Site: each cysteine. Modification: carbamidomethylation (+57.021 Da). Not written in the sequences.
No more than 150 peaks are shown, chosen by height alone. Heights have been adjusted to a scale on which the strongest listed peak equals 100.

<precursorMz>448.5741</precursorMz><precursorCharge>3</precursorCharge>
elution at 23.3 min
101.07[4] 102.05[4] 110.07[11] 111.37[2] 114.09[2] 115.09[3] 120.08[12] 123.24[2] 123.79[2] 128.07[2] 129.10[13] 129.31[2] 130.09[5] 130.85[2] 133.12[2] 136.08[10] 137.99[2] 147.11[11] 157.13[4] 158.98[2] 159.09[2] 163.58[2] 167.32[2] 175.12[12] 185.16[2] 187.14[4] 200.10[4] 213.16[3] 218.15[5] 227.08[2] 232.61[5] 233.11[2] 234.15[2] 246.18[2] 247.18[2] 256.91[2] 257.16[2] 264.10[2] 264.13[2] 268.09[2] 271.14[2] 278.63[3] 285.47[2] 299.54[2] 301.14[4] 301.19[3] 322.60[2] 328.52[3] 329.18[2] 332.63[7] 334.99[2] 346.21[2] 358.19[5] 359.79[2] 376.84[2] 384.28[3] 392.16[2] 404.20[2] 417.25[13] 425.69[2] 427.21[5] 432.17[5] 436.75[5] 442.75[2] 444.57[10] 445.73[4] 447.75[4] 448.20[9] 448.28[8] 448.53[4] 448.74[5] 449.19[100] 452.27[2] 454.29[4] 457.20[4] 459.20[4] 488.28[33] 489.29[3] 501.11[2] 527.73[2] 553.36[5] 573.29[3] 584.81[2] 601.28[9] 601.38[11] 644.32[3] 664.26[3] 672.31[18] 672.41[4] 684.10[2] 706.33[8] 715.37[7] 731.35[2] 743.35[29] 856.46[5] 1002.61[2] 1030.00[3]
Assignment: WREEAALAAQAK (99%)
Formula: C59H94N18O18 | Calculated monoisotopic mass: 1342.6993 Da | Intensity explained: 33% | Bond coverage: 9 of 11 | From protein: Protein FAM162B (FAM162B, Q5T6X4) | Organism: Homo sapiens | Measured neutral mass: 1342.700 Da | Residues whose order the peaks leave open: W1-E3
Assigned peaks:
imm(Q) 101.07
imm(E) 102.05
y1-18 129.10
y1-17 130.09
y1 147.11
imm(W) 159.09
y2 218.15
internal-AAQ 271.14
b4(2+) 301.14
y6(2+) 301.19
y3-17 329.18
y3 346.21
y4 417.25
y9(2+) 436.75
y5 488.28
b4 601.28
y6 601.38
a5 644.32
b5 672.31
y7 672.41
b6 743.35

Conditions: The analysed material came from Homo sapiens. Digestion enzyme: trypsin. Fragmentation = HCD.